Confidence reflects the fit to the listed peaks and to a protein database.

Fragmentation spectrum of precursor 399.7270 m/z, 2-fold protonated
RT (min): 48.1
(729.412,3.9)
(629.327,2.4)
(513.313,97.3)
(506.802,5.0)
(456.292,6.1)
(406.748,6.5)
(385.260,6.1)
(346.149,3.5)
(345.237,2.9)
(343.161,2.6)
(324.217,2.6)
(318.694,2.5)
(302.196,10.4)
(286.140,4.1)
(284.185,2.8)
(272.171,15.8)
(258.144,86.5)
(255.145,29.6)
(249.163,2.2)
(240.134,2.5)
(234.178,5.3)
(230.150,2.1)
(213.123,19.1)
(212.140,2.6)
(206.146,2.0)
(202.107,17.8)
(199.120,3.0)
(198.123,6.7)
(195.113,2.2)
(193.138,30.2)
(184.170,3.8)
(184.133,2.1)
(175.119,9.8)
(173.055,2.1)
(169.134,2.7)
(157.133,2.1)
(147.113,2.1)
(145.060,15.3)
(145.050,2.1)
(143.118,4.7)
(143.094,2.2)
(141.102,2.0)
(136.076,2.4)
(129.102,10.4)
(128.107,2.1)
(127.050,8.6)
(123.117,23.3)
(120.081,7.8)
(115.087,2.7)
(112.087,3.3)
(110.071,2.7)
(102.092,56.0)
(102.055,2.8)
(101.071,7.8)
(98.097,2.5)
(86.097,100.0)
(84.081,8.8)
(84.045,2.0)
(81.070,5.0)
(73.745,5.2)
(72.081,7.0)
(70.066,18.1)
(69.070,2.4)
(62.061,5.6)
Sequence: (cam)-DIGAIPR, 65%; alternatively D(cam)IGAIPR, 20%
Positional isomers that this scan does not fully resolve.
Protein match: Dihydropyrimidinase-related protein 5 (Dpysl5, Q9EQF6)
Position in protein: 183-189
Taxon: Mus musculus
Labelled peaks (best match): imm(P) at 70.066, imm(L/I) at 86.097, imm(R-NH3) at 112.087, a1 at 145.060, b1 at 173.055, y1 at 175.119, y2-NH3 at 255.145, a2 at 258.144, y2 at 272.171, b2 at 286.140, b3 at 343.161, y4 at 456.292, y5 at 513.313

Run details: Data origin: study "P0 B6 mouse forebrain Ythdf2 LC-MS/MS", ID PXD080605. Species sampled: Mus musculus. Experimental condition: strain: C57BL/6; material: forebrain; time: postnatal day 0; genotype: wild type; treatment: Ythdf2 antibody pull-down; extract: co-immunoprecipitation, in-gel digest. Proteins were proteolysed with trypsin. The instrument was Q Exactive Plus, and the fragmentation method was HCD.